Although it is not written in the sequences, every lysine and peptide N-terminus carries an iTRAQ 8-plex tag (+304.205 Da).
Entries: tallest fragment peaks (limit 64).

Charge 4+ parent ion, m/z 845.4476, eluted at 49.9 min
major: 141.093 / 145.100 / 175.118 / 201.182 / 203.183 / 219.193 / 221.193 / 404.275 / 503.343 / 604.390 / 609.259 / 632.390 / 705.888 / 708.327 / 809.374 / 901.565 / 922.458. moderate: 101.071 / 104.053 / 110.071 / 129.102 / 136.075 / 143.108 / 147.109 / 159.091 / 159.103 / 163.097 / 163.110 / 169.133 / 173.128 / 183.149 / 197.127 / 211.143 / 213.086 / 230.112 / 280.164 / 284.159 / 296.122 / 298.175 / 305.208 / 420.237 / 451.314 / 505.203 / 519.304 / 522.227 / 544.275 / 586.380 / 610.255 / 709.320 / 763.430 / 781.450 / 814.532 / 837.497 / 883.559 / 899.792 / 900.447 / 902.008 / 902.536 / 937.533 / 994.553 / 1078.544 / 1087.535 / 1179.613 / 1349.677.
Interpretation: VVTPLSPPTNLHLEANPDTGVLTVSW[Dioxidation]ER, 0.90
Molecular formula: C143[13C]7H240N39[15N]O48; Error: -4.8 ppm; Share of listed intensity explained: 51%; Measured neutral mass: 3377.761 Da
Explained peaks:
175.118: y1
522.227: y3
609.259: y4
708.327: y5
809.374: y6
922.458: y7
1078.544: y9
404.275: b1
503.343: b2
604.390: b3
814.532: b5
901.565: b6
837.497: b13²⁺
902.008: b14²⁺
937.533: b15²⁺
994.553: b16²⁺
505.203: y3-NH3
296.122: y4-H2O²⁺
586.380: b3-H2O
883.559: b6-H2O
183.149: internal-PL-CO
211.143: internal-PL
213.086: internal-PD
280.164: internal-VTP-H2O
298.175: internal-VTP
110.071: immonium H
159.091: immonium W

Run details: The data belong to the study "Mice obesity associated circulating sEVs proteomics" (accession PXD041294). Experimental condition: organism: Mus musculus; strain: C57BL/6; material: circulating small extracellular vesicles from blood; extract: ultracentrifugation-purified small extracellular vesicles, tryptic peptides; diet: control diet and high fat diet samples mixed (iTRAQ). Enzymatic digestion was performed using trypsin. MS used: Q Exactive.